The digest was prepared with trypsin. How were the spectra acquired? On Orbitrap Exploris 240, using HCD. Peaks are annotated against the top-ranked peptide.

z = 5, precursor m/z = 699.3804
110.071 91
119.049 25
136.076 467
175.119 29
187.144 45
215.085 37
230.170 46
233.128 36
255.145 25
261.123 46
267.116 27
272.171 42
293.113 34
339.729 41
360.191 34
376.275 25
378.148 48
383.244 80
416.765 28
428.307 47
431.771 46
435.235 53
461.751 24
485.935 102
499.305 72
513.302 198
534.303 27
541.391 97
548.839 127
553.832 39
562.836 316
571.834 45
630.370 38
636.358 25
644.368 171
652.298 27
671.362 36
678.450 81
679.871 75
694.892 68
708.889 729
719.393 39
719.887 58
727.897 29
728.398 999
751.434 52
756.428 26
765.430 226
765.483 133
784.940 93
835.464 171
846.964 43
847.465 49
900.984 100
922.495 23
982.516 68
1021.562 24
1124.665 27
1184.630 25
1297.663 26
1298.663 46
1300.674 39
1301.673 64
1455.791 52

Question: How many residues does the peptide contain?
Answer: Its length is 25 residues.

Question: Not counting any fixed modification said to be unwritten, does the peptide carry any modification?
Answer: Affirmative: a TMT 6/10/11-plex tag on the N-terminus and a TMT 6/10/11-plex tag on K20.

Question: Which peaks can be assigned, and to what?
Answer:
- 175.119: y1 +R
- 272.171: y2 +P
- 435.235: y3 +Y
- 534.303: y4 +V
- 671.362: y5 +H
- 571.834: y7++ +NK[+229.1629]
- 636.358: y8++ +E
- 679.871: y9++ +S
- 1455.791: y10 +P
- 728.398: y10++
- 485.935: y10+++
- 784.940: y11++ +L
- 835.464: y12++ +T
- 900.984: y13++ +M
- 982.516: y14++ +Y
- 428.307: b2 +[+229.1629]-VV
- 541.391: b3 +I
- 678.450: b4 +H
- 339.729: b4++
- 765.483: b5 +S
- 383.244: b5++
- 431.771: b6++ +P
- 513.302: b7++ +Y
- 1124.665: b8 +V
- 562.836: b8++
- 644.368: b9++ +Y
- 708.889: b10++ +E
- 765.430: b11++ +I
- 846.964: b12++ +Y
- 255.145: y2-NH3
- 719.393: y10-H2O++
- 719.887: y10-NH3++
- 553.832: b8-H2O++
- 756.428: b11-H2O++
- 233.128: int. PY-CO
- 261.123: int. PY
- 293.113: int. YE
- 360.191: int. PYV
- 652.298: int. PYVYE
- 922.495: int. PSENK[+229.1629]H
- 110.071: imm. H
- 136.076: imm. Y
- 230.170: tag ion
- 847.465: b12++ iso1

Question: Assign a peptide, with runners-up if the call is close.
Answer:
1. [+229.1629]-VVIHSPYVYEIYMTLPSENK[+229.1629]HVYPR | 99%

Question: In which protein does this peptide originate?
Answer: Acyl-coenzyme A diphosphatase NUDT19 (Nudt19, P11930), residues 321 to 345.

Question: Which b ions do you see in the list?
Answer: b2, b3, b4, b5, b6, b7, b8, b9, b10, b11 and b12.